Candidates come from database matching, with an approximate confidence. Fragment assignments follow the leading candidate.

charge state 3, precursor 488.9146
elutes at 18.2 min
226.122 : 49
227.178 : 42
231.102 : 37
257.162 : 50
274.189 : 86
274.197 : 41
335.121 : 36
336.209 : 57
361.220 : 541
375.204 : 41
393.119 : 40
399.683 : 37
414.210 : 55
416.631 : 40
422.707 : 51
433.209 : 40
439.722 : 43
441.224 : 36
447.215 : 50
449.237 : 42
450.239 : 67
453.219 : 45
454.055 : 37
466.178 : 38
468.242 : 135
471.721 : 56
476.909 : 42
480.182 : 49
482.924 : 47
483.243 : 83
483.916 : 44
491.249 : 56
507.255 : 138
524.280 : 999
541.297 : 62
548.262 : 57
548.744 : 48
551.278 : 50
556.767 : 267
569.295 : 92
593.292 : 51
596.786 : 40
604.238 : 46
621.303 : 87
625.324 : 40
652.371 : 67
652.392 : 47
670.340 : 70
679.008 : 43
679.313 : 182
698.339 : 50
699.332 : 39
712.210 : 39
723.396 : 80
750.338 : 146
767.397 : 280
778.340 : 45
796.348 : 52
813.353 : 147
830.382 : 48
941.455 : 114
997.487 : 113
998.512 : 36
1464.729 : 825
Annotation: 274.189 is y2 +VR | 361.220 is y3 +S | 524.280 is y4 +Y | 652.371 is y5 +K | 767.397 is y6 +D | 997.487 is y8 +TE | 556.767 is y9^2 +D | 414.210 is y10^3 +K | 468.242 is b4 | 569.295 is b5 +T | 698.339 is b6 +E | 813.353 is b7 +D | 941.455 is b8 +K | 257.162 is y2-NH3 | 507.255 is y4-NH3 | 375.204 is y6-H2O^2 | 439.722 is y7-H2O^2 | 548.262 is y9-NH3^2 | 450.239 is b4-H2O | 551.278 is b5-H2O | 796.348 is b7-NH3 | 541.297 is a5 | 670.340 is a6 | 483.243 is precursor-NH3^3 | 1464.729 is precursor
Potential peptides:
1. [Gln->pyro-Glu]-QLKDTEDKYSVR: 99%
Precursor mass error: -2.5 ppm | Matched intensity: 69% | Bonds covered: 9 of 11 | Protein: Type I secretion outer membrane protein RsaFa (rsaFa, A0A0H3C731) | Residues: 171-182 | Precursor neutral mass: 1463.722 Da | Order not fixed by the main ion series: Q1-L2, V11-R12

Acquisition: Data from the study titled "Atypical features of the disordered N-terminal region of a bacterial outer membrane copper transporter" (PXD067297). This sample is of Caulobacter vibrioides NA1000 origin. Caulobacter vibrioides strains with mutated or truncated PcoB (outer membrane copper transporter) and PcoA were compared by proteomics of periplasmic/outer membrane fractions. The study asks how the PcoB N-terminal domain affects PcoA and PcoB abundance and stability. The proteins underwent trypsin digestion. What were the spectra measured on? timsTOF Pro.